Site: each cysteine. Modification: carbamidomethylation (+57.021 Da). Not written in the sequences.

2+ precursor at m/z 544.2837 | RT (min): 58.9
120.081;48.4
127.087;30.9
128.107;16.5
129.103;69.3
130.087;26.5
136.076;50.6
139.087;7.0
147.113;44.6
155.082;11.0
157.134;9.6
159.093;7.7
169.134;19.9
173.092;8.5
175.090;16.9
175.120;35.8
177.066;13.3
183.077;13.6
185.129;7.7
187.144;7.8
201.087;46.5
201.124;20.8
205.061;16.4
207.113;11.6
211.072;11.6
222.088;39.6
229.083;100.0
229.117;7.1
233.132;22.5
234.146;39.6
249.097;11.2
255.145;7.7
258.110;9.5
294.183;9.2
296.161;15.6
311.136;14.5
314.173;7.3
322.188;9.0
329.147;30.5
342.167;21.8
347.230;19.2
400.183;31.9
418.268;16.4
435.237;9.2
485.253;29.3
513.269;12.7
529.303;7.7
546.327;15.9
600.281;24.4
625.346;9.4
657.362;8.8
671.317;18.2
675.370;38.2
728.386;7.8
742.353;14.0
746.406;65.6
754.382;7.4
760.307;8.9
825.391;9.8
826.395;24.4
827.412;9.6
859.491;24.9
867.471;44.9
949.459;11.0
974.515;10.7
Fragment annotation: y(1)-H2O = 129.103, y(1)-NH3 = 130.087, y(1) = 147.113, a(2) = 201.087, b(2)-H2O = 211.072, b(2) = 229.083, y(2) = 234.146, int(AEQ-H2O) = 311.136, a(3) = 314.173, int(AEQ) = 329.147, b(3) = 342.167, y(3) = 347.230, int(AEQA) = 400.183, y(4) = 418.268, y(5)-NH3 = 529.303, y(5) = 546.327, y(6)-H2O = 657.362, y(6) = 675.370, y(7) = 746.406, y(8) = 859.491, y(9) = 974.515
Peptide matches:
  [+42.0106]-ADLAEQAISK (85%)
Chemical formula: C46H78N12O18
Share of listed intensity explained: 47%
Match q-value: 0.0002
Neutral mass: 1086.553 Da
Order not fixed by the main ion series: none

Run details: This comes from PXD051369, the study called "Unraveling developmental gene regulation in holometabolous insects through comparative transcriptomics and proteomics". The sample was obtained from Bombyx mori. Experimental condition: material: whole animal; time: pupa, day 3 post-pupation; stage: pupa. Digestion was done with trypsin. Which instrument and fragmentation? Orbitrap Exploris 480 and HCD.